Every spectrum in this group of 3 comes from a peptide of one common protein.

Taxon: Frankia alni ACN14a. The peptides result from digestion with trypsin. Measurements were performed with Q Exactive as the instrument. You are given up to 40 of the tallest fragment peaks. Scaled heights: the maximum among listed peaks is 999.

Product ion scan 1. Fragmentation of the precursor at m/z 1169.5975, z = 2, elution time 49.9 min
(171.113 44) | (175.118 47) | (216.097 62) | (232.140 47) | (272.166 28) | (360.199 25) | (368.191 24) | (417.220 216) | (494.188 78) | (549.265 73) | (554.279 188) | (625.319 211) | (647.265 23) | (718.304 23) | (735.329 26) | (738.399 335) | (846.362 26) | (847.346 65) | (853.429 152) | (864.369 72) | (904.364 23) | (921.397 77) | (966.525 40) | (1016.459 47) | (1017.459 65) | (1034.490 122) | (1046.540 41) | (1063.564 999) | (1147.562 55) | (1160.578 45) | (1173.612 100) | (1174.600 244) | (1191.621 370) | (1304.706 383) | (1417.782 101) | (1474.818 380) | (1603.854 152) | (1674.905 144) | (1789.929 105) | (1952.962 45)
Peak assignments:
175.12 → y1 +R
232.14 → y2 +G
360.20 → y3 +Q
417.22 → y4 +G
554.28 → y5 +H
625.32 → y6 +A
738.40 → y7 +I
853.43 → y8 +D
966.53 → y9 +I
1063.56 → y10 +P
1191.62 → y11 +Q
1304.71 → y12 +I
1417.78 → y13 +L
1474.82 → y14 +G
1603.85 → y15 +E
1674.91 → y16 +A
1789.93 → y17 +D
1952.96 → y18 +Y
171.11 → b2 +AV
549.27 → b5 +TNY
735.33 → b7 +DA
864.37 → b8 +E
921.40 → b9 +G
1034.49 → b10 +L
1147.56 → b11 +I
1046.54 → y10-NH3
1173.61 → y11-H2O
1174.60 → y11-NH3
368.19 → b4-H2O
647.27 → b6-NH3
718.30 → b7-NH3
846.36 → b8-H2O
847.35 → b8-NH3
904.36 → b9-NH3
1016.46 → b10-H2O
1017.46 → b10-NH3
1160.58 → parent-H2O++
216.10 → internal TN
494.19 → internal TNYD
Leading candidate: AVTNYDAEGLIQPIDIAHGQGR [high]

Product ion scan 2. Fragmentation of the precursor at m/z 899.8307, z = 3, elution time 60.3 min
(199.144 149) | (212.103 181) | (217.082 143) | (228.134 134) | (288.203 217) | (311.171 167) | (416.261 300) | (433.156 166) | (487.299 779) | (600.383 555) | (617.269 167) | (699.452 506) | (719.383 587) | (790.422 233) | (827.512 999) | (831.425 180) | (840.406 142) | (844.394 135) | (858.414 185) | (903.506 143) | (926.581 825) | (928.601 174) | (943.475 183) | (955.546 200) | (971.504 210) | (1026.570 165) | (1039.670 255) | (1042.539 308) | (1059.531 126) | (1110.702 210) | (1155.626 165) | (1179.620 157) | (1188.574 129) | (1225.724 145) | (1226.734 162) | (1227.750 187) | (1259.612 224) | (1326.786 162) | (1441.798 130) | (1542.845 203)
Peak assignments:
288.20 → y2 +LR
416.26 → y3 +Q
487.30 → y4 +A
600.38 → y5 +L
699.45 → y6 +V
827.51 → y7 +Q
926.58 → y8 +V
1039.67 → y9 +L
1110.70 → y10 +A
1225.72 → y11 +D
1326.79 → y12 +T
1441.80 → y13 +D
1542.85 → y14 +T
199.14 → b2 +VV
858.41 → b9
971.50 → b10 +L
1042.54 → b11 +A
1155.63 → b12 +I
840.41 → b9-H2O
217.08 → internal DT
228.13 → internal VQ
433.16 → internal TDTD
1226.73 → y11 M+1
Leading candidate: VVDSGADTLLAITDTDALVQVLAQLR [high]

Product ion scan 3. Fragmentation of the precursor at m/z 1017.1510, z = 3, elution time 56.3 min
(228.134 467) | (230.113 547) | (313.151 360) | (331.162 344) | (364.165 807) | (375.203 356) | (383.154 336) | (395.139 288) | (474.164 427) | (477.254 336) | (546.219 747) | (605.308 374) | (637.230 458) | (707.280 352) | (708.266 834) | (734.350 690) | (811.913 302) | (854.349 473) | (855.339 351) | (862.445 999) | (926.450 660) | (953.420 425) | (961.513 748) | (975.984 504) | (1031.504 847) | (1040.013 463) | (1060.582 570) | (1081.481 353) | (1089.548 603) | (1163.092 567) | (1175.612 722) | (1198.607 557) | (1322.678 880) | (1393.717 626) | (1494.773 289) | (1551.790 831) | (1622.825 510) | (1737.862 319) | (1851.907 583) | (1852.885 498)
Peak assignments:
364.17 → y3 +C[+57.0215]GK
477.25 → y4 +L
605.31 → y5 +Q
734.35 → y6 +E
862.45 → y7 +K
961.51 → y8 +V
1060.58 → y9 +V
1175.61 → y10 +D
1322.68 → y11 +F
1393.72 → y12 +A
1494.77 → y13 +T
1551.79 → y14 +G
1622.83 → y15 +A
811.91 → y15++
1737.86 → y16 +D
1851.91 → y17 +N
926.45 → y17++
975.98 → y18++ +V
1040.01 → y19++ +Q
1089.55 → y20++ +V
1163.09 → y21++ +F
1198.61 → y22++ +A
230.11 → b2 +QT
331.16 → b3 +T
1031.50 → y19-NH3++
313.15 → b3-H2O
474.16 → b4-NH3
637.23 → b5-NH3
707.28 → b6-H2O
708.27 → b6-NH3
854.35 → b7-H2O
855.34 → b7-NH3
953.42 → b8-H2O
1081.48 → b9-H2O
228.13 → internal VQ
375.20 → internal FVQ
395.14 → internal C[+57.0215]YA
Leading candidate: QTTC[+57.0215]YAFVQVNDAGTAFDVVKEQLC[+57.0215]GK [high]

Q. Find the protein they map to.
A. Leucine-binding protein domain-containing protein (FRAAL3800, Q0RJ69).

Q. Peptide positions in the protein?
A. VVDSGADTLLAITDTDALVQVLAQLR (227-252), AVTNYDAEGLIQPIDIAHGQGR (352-373), QTTCYAFVQVNDAGTAFDVVKEQLCGK (374-400).

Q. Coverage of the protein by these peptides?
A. Residues covered: 75; residues in the protein: 404; coverage: 19%.